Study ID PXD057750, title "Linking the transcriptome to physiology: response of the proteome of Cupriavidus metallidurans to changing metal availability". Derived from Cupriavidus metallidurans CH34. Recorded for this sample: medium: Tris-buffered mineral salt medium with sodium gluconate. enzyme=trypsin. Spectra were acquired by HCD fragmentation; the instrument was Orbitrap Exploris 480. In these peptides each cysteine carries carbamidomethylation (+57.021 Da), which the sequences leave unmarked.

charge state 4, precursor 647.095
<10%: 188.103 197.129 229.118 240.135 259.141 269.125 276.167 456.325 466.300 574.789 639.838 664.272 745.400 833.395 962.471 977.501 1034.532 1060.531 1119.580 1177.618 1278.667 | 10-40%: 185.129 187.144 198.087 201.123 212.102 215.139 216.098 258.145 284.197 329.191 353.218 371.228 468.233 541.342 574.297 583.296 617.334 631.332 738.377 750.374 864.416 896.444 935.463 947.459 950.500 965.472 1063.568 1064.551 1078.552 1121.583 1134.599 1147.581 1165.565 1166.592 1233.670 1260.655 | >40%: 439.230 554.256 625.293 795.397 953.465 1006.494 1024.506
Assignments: 276.167 is y_2 +TR; 439.230 is y_3 +Y; 554.256 is y_4 +D; 625.293 is y_5 +A; 738.377 is y_6 +L; 795.397 is y_7 +G; 896.444 is y_8 +T; 953.465 is y_9 +G; 1024.506 is y_10 +A; 284.197 is b_3 +GLL; 371.228 is b_4 +S; 1134.599 is b_11; 1233.670 is b_12 +V; 259.141 is y_2-NH3; 935.463 is y_9-H2O; 468.233 is y_9-H2O²⁺; 1006.494 is y_10-H2O; 1119.580 is y_11-H2O; 353.218 is b_4-H2O; 466.300 is b_5-H2O; 185.129 is IA internal; 187.144 is TI-CO internal; 188.103 is NT-CO internal; 197.129 is TI-H2O internal; 198.087 is NT-H2O internal; 201.123 is LS internal; 215.139 is TI internal; 216.098 is NT internal; 240.135 is SLG-H2O internal; 258.145 is SLG internal
Best match: GLLSLGLLHDDVNTIAGTGLADYTR (0.99)
Modifications: none; Elemental formula: C113H185N31O38; Backbone bonds with an ion: 13 of 24; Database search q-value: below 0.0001; Protein match: Phosphogluconate dehydratase (edd1, Q1LB15); Protein positions: 453-477; Neutral mass: 2584.351 Da; Order not shown by the fragments: G1-L3, L5-D11, N13-I15, T24-R25